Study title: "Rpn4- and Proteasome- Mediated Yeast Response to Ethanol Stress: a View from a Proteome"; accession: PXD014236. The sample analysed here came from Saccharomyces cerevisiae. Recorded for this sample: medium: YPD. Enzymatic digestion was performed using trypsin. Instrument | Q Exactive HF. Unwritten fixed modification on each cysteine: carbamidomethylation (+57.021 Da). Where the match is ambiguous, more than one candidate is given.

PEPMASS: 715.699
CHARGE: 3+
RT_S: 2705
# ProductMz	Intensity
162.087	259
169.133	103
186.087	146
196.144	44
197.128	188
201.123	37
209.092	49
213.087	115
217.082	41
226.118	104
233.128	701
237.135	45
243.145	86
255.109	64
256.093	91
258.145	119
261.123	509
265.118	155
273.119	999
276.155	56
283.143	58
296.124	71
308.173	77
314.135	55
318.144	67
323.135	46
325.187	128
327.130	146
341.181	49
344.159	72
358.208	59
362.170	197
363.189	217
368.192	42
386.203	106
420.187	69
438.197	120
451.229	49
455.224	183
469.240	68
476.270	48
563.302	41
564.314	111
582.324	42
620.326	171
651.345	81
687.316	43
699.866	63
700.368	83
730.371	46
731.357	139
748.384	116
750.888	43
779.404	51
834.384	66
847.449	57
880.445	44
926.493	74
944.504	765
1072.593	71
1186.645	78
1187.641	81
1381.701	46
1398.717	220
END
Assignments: 169.133 internal PV-CO, 186.087 internal GQ, 197.128 internal PV, 201.123 internal SI, 213.087 internal PD, 217.082 internal SE, 233.128 internal PY-CO, 243.145 internal NK, 255.109 b3-H2O, 256.093 b3-NH3, 258.145 y2-H2O, 261.123 internal PY, 265.118 internal YT, 273.119 b3, 276.155 y2, 296.124 internal TPD-H2O, 314.135 internal TPD, 325.187 internal PVQ, 327.130 internal PDN, 344.159 internal PYT-H2O, 358.208 a4, 362.170 internal PYT, 363.189 y3, 368.192 b4-H2O, 386.203 b4, 455.224 internal PDNK, 469.240 internal PVQGS, 476.270 y4, 563.302 y5, 582.324 internal PVQGSI, 620.326 y6, 651.345 y12^2, 699.866 y13^2, 700.368 y13^2 13C, 730.371 y7-H2O, 731.357 y7-NH3, 748.384 y7, 847.449 y8, 880.445 y16^2, 926.493 y9-H2O, 944.504 y9, 1072.593 y10, 1186.645 y11, 1187.641 y11 13C, 1381.701 y13-NH3, 1398.717 y13
Proposed sequence: SGQIPYTPDNKPVQGSISEK
Posterior probability: 99%
Calculated mass: 2144.0750 Da
Matched intensity: 84%
Backbone bonds with an ion: 14 of 19
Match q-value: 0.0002
Peptide ends: one end was not made by the enzyme